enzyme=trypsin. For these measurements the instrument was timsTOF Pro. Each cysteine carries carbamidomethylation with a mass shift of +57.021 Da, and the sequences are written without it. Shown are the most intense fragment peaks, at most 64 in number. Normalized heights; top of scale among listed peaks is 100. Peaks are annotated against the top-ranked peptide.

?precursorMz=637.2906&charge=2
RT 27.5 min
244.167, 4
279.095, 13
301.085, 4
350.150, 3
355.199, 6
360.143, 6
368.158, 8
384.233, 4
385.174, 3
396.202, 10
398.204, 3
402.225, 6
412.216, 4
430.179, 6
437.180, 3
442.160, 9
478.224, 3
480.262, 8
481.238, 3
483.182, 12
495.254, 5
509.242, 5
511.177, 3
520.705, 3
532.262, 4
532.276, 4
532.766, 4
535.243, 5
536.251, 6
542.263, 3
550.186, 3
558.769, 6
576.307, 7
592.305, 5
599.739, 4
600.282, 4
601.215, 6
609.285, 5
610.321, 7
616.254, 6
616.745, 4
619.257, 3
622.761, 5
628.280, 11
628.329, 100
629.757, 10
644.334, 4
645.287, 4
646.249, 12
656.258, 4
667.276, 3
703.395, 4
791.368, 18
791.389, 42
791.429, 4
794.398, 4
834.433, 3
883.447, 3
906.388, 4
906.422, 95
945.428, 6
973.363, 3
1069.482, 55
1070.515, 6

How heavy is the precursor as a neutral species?
By the relation M = (m/z − 1.00728) × 2, M is 1272.567 Da.

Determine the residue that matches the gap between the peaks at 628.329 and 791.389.
Spacing 163.060 -> tyrosine (Y), residue mass 163.063.

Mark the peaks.
- y2, 244.167
- y6, 628.329
- y7, 791.389
- y7 2+, 396.202
- y8, 906.422
- y9, 1069.482
- y9 2+, 535.243
- b3, 368.158
- b4, 483.182
- b5, 646.249
- y6-H2O, 610.321
- b3-H2O, 350.150
- precursor-H2O 2+, 628.280
- int YD, 279.095
- int YDY, 442.160

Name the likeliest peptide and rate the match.
GFYDYPETGPK, 99%